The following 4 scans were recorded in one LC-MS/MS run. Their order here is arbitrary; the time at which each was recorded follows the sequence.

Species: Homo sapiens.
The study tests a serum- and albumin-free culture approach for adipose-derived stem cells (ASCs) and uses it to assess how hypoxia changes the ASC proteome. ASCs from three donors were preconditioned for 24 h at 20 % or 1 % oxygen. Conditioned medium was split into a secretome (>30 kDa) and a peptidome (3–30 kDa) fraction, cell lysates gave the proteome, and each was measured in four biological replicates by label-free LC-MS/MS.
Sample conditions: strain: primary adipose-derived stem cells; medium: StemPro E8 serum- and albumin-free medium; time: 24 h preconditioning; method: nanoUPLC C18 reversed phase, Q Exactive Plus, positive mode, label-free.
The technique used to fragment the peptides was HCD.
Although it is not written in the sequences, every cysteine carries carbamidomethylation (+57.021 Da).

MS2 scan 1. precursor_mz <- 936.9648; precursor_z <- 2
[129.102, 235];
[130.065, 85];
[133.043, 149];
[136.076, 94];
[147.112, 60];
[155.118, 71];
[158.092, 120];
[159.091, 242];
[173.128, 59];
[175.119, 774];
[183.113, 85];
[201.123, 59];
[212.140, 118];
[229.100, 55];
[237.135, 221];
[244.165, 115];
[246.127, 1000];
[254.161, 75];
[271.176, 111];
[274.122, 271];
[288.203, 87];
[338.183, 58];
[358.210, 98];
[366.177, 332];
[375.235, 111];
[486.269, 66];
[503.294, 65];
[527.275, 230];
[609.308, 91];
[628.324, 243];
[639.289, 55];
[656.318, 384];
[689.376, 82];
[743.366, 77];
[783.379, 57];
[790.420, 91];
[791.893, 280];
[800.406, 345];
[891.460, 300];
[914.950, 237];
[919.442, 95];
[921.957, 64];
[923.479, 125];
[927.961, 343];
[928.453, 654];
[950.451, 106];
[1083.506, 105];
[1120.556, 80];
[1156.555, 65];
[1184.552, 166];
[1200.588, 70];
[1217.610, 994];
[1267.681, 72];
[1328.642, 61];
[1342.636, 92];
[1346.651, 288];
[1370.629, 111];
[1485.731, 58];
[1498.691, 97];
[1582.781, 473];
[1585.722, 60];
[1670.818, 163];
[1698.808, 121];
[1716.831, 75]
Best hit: CLPREPGLCTWQSLR [0.99]
Peaks accounted for: {"y1": 175.119, "y2": 288.203, "y3": 375.235, "y4": 503.294, "y5": 689.376, "y6": 790.420, "y7": 950.451, "y9": 1120.556, "y10": 1217.610, "y10^2": 609.308, "y11": 1346.651, "y13^2": 800.406, "b2": 274.122, "b4": 527.275, "b5": 656.318, "b8": 923.479, "b9": 1083.506, "b10": 1184.552, "b11": 1370.629, "b12": 1498.691, "b13": 1585.722, "b14": 1698.808, "y1-NH3": 158.092, "y2-NH3": 271.176, "y3-NH3": 358.210, "y4-NH3": 486.269, "y10-NH3": 1200.588, "y11-H2O": 1328.642, "y12-NH3": 1485.731, "y12-NH3^2": 743.366, "y13-NH3": 1582.781, "y13-NH3^2": 791.893, "b5-NH3": 639.289, "a1": 133.043, "a2": 246.127, "a5": 628.324, "a10": 1156.555, "a11": 1342.636, "a14": 1670.818, "parent-H2O^2": 927.961, "parent-NH3^2": 928.453, "int. SL-CO": 173.128, "int. SL-H2O": 183.113, "int. SL": 201.123, "int. PR": 254.161, "imm W": 159.091}
tR = 38.8 min

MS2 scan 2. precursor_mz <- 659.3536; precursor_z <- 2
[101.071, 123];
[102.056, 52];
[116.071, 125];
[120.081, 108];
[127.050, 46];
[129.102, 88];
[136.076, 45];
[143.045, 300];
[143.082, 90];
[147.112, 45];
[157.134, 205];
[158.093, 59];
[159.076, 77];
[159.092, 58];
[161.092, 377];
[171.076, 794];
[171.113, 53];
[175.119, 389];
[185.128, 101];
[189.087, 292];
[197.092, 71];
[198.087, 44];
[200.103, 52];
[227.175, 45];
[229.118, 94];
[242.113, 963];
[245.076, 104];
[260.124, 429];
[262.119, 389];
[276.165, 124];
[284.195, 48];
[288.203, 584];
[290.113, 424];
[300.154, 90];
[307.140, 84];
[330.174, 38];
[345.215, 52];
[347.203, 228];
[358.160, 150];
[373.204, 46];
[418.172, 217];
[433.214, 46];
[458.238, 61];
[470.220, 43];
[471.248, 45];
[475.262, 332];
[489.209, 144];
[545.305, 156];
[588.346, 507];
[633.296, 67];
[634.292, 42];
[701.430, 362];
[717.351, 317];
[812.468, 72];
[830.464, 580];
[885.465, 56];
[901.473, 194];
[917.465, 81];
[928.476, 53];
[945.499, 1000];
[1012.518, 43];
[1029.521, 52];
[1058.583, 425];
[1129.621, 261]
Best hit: TSALDELLQATR [0.99]
Peaks accounted for: {"y1": 175.119, "y2": 276.165, "y3": 347.203, "y4": 475.262, "y5": 588.346, "y6": 701.430, "y8": 945.499, "y9": 1058.583, "y10": 1129.621, "b2": 189.087, "b3": 260.124, "b4": 373.204, "y1-NH3": 158.093, "y3-NH3": 330.174, "y4-NH3": 458.238, "y7-H2O": 812.468, "y8-NH3": 928.476, "b2-H2O": 171.076, "b3-H2O": 242.113, "b5-H2O": 470.220, "a2": 161.092, "a4": 345.215, "int. AL-CO": 157.134, "int. SA": 159.076, "int. AL": 185.128, "int. QA": 200.103, "int. LL": 227.175, "int. LD": 229.118, "int. DE": 245.076, "int. ALD": 300.154, "int. LDE": 358.160, "int. LDEL": 471.248, "imm Q": 101.071, "imm E": 102.056}
tR = 49.4 min

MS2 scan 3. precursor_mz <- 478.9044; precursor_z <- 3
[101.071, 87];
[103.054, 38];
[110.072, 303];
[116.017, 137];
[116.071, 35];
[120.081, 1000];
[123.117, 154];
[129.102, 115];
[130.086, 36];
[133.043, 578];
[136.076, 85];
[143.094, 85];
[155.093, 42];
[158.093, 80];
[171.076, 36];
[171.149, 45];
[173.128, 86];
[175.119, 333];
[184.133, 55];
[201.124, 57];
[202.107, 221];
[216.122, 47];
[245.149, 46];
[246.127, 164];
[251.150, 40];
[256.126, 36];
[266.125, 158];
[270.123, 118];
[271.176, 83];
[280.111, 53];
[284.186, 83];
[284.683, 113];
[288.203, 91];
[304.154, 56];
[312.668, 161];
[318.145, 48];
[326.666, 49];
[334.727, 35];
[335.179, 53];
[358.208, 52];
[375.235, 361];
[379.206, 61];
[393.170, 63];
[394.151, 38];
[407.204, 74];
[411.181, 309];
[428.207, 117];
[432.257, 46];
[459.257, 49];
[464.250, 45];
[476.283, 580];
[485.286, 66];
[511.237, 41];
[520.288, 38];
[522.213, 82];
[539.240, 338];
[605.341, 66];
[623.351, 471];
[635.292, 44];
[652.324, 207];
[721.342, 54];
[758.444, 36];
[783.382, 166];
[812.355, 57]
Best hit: CIHQLCFTSLR [0.99]
Peaks accounted for: {"y1": 175.119, "y2": 288.203, "y3": 375.235, "y4": 476.283, "y5": 623.351, "y6": 783.382, "b3": 411.181, "b4": 539.240, "b4^2": 270.123, "b5": 652.324, "b5^2": 326.666, "b6": 812.355, "y1-NH3": 158.093, "y2-NH3": 271.176, "y3-NH3": 358.208, "y4-NH3": 459.257, "y5-H2O": 605.341, "b3-H2O": 393.170, "b4-NH3": 522.213, "b5-NH3": 635.292, "a1": 133.043, "a2": 246.127, "int. SL-CO": 173.128, "int. SL": 201.124, "int. IH": 251.150, "int. HQ": 266.125, "int. IHQ": 379.206, "imm Q": 101.071, "imm H": 110.072, "imm F": 120.081}
tR = 35.3 min

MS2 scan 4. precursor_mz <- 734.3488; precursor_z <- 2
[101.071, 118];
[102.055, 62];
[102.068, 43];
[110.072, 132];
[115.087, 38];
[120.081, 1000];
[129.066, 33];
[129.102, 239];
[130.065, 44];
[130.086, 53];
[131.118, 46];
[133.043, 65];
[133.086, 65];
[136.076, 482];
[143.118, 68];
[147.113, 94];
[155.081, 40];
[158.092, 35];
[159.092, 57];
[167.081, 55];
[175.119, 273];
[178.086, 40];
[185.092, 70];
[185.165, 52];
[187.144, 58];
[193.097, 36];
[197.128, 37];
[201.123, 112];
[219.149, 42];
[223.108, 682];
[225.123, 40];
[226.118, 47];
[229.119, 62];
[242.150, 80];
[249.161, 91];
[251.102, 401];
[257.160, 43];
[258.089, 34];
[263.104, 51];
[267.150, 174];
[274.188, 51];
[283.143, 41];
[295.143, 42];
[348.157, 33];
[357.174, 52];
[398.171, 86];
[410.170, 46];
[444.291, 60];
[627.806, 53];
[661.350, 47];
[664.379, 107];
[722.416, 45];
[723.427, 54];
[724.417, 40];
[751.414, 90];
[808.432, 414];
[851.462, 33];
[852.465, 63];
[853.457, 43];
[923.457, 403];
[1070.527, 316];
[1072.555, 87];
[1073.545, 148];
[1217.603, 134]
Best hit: SYFFDGSGYAVVR [0.99]
Peaks accounted for: {"y1": 175.119, "y2": 274.188, "y4": 444.291, "y6": 664.379, "y7": 751.414, "y8": 808.432, "y9": 923.457, "y10": 1070.527, "y11": 1217.603, "b2": 251.102, "b3": 398.171, "y1-NH3": 158.092, "y2-NH3": 257.160, "a2": 223.108, "int. FD": 263.104, "int. FF-CO": 267.150, "int. FF": 295.143, "int. FFD": 410.170, "imm F": 120.081, "imm Y": 136.076}
tR = 45.2 min